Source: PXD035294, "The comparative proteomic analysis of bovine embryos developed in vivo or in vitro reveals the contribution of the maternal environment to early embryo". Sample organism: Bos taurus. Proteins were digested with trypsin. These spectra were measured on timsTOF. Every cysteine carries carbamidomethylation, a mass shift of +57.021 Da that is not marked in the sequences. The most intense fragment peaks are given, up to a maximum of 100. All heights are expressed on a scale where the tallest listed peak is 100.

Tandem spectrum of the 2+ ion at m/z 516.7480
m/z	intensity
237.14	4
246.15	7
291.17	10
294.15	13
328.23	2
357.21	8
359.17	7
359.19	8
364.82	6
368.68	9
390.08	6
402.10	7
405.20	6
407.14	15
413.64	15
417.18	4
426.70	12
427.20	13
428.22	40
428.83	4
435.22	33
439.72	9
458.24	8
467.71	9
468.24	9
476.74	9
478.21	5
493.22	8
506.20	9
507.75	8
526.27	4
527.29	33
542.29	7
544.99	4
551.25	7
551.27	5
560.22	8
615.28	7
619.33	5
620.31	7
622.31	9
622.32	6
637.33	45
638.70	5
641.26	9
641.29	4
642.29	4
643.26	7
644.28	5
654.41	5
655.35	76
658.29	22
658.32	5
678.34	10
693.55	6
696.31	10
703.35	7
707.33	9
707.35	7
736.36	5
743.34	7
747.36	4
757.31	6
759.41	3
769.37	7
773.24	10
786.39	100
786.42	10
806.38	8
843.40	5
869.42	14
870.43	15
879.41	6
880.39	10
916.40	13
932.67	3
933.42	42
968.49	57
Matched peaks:
291.17  y3
428.22  y4
527.29  y5
655.35  y6
786.39  y7
933.42  y8
506.20  b4
637.33  y6-H2O
769.37  y7-NH3
916.40  y8-NH3
678.34  b6-CH4SO
478.21  a4
507.75  parent-H2O²⁺
359.17  internal MQV
407.14  internal M[Oxidation]MQ
Interpretation: VM[Oxidation]MQVHGSK
Est. probability: 98%
Formula: C42H73N13O13S2 | Calculated monoisotopic mass: 1031.4892 Da | Precursor mass error: -7.5 ppm | Matched intensity: 43% | Neutral mass: 1031.481 Da